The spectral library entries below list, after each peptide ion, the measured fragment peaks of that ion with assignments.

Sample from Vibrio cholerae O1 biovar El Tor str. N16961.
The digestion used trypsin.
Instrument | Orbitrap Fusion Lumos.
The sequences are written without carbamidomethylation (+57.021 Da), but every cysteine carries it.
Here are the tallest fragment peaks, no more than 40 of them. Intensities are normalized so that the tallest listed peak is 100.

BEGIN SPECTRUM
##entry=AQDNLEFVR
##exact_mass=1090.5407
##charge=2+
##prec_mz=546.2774
|Product m/z|Relative intensity|label|
|---:|---:|---:|
|101.071|15|Q immonium|
|110.071|12||
|120.081|20|F immonium|
|129.102|37||
|130.087|15||
|136.076|23||
|143.118|15||
|147.113|23||
|166.049|8||
|175.119|37|y1|
|183.076|26|b2-NH3|
|185.164|8||
|197.128|20||
|200.103|31|b2|
|237.123|19||
|242.149|8||
|244.092|7|internal QD|
|274.187|8|y2|
|357.252|8||
|421.256|22|y3|
|501.752|10|y8-H2O++|
|529.259|8||
|537.779|8||
|538.270|8||
|550.299|30|y4|
|632.808|7||
|663.383|12|y5|
|671.355|8||
|690.854|9||
|763.408|9||
|777.421|24|y6|
|808.390|7||
|827.412|9||
|842.452|9||
|847.431|8||
|875.433|7|y7-NH3|
|892.453|100|y7|
|921.463|9||
|978.494|8||
|1003.481|17|y8-NH3|
END SPECTRUM
Confidence: near certain

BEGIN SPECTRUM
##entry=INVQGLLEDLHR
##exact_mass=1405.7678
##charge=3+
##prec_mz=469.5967
|Product m/z|Relative intensity|label|
|---:|---:|---:|
|101.071|13|Q immonium|
|102.055|18|E immonium|
|110.072|27|H immonium|
|120.081|100||
|129.103|18||
|136.076|38||
|143.118|16||
|147.113|12||
|150.059|19||
|175.119|42|y1|
|183.113|20||
|183.149|12||
|186.124|15||
|197.128|20||
|199.180|29||
|200.140|42|a2|
|201.124|13||
|211.108|22|b2-NH3|
|226.119|13||
|227.176|22||
|228.135|67|b2|
|242.151|12||
|243.134|16||
|244.092|14||
|254.151|11||
|297.127|15||
|338.137|29||
|341.221|15||
|357.177|44||
|425.262|17|y3|
|430.170|11||
|532.284|18|y9-NH3++|
|540.289|18|y4|
|543.255|20||
|642.320|15||
|669.333|30|y5|
|685.376|11||
|782.417|33|y6|
|825.433|11||
|952.522|35|y8|
END SPECTRUM
Confidence: near certain

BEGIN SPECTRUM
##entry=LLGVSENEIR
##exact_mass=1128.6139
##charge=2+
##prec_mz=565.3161
|Product m/z|Relative intensity|label|
|---:|---:|---:|
|102.055|8|E immonium|
|110.072|13||
|120.081|13||
|129.103|25||
|130.087|7||
|136.076|60||
|147.113|13||
|172.072|22||
|175.119|18|y1|
|193.097|8||
|199.181|48|a2|
|201.124|8||
|226.119|8||
|227.175|16|b2|
|243.147|8||
|271.141|32||
|284.198|13|b3|
|288.202|8|y2|
|322.155|8|y5-NH3++|
|367.199|13||
|385.136|8||
|435.216|10||
|438.236|16||
|509.273|16||
|547.292|14||
|575.327|7||
|622.362|15||
|660.350|7||
|682.388|35||
|746.386|48||
|747.366|55|y6|
|751.407|17||
|779.357|15||
|805.421|8||
|845.476|9||
|846.436|9|y7|
|869.425|9||
|903.453|100|y8|
|1015.473|9||
|1016.536|10|y9|
END SPECTRUM
Confidence: near certain